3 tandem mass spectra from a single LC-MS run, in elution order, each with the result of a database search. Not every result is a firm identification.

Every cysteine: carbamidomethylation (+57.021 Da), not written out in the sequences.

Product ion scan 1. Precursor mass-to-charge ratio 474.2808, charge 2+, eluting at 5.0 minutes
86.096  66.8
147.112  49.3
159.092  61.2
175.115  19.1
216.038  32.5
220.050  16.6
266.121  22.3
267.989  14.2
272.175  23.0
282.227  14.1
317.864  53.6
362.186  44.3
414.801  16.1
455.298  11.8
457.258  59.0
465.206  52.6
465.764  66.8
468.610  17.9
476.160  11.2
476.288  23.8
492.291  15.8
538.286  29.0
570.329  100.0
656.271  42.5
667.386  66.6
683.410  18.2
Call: unassigned

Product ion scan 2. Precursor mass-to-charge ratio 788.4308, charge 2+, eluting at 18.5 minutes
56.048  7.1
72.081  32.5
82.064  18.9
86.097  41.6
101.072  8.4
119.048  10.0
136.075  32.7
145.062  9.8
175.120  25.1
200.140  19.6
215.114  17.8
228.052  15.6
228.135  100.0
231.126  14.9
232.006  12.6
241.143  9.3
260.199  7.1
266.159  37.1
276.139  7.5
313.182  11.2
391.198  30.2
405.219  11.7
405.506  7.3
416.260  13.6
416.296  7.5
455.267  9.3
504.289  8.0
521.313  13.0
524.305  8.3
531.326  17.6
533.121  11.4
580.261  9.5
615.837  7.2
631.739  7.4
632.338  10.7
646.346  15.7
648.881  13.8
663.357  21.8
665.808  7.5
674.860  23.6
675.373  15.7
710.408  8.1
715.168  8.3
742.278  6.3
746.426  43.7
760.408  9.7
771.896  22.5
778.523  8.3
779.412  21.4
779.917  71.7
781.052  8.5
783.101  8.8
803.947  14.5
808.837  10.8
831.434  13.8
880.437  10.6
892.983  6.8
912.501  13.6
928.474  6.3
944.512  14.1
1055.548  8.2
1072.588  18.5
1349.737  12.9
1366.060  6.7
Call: QVYIQLANDDKIR
Match probability: 98%
Peak assignments:
228.135  b2
779.917  precursor-NH3^2+
86.097  imm(L/I)
136.075  imm(Y)
72.081  imm(V)
391.198  b3
175.120  y1
674.860  y11^2+
779.412  precursor-H2O^2+
200.140  a2
1072.588  y9
531.326  y4
646.346  y5
944.512  y8
831.434  y7
912.501  b8-H2O
632.338  b5
760.408  y6
101.072  a1
1055.548  y9-NH3
504.289  b4
416.296  y3

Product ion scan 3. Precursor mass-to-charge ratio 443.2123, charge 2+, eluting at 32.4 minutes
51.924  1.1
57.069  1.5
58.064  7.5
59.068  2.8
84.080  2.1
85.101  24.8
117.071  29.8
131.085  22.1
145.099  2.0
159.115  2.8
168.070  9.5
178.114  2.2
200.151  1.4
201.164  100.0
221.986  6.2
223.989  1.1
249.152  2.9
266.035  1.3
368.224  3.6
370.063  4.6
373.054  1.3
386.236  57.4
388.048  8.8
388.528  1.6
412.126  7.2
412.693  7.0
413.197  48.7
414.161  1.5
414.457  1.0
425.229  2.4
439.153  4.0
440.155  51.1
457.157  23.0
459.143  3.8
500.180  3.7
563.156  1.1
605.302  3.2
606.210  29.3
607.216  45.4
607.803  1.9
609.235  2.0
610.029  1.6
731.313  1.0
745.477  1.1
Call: unknown

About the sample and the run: Material from Equus caballus was analysed. The sample: material: spermatozoa; method: reversed-phase UHPLC, positive ESI, Q-TOF, auto MS/MS, label-free. Protease used: trypsin. The fragmentation method was CID.